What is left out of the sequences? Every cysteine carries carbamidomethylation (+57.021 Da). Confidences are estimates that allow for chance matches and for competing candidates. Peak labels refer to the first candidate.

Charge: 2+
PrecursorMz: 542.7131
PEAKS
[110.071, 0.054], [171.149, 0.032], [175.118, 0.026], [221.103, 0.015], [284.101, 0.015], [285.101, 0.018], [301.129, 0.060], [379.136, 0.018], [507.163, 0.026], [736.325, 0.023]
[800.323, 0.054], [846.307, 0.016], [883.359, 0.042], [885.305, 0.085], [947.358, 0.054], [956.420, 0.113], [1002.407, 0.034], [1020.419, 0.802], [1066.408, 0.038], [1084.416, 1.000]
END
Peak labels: 110.071: immonium H, 175.118: y1, 221.103: b2-64, 285.101: b2, 736.325: y6-64, 800.323: y6, 846.307: b7-64, 883.359: y7-64, 947.358: y7, 1084.416: prec
Interpretation: HM(+15.99)EM(+15.99)YADR (0.90)
PTMs: oxidation on M2 and oxidation on M4 | Molecular formula: C43H65N13O16S2 | Theoretical neutral mass: 1083.4114 Da | Explained intensity: 52% | Bonds covered: 3 of 7 | Protein match: Acetyl-CoA carboxylase 1 (Acaca, Q5SWU9) | Position in protein: 2103-2110 | Precursor neutral mass: 1083.412 Da

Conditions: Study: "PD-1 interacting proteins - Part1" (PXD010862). Derived from Mus musculus. Recorded for this sample: material: CD4+ effector T cells; extract: Strep-Tactin affinity purification of PD-1 complexes. Digestion of the proteins employed trypsin. Measured on Orbitrap Fusion Lumos. These are deconvoluted peaks, so an ion of higher charge, the precursor included, can appear at its 1+ m/z.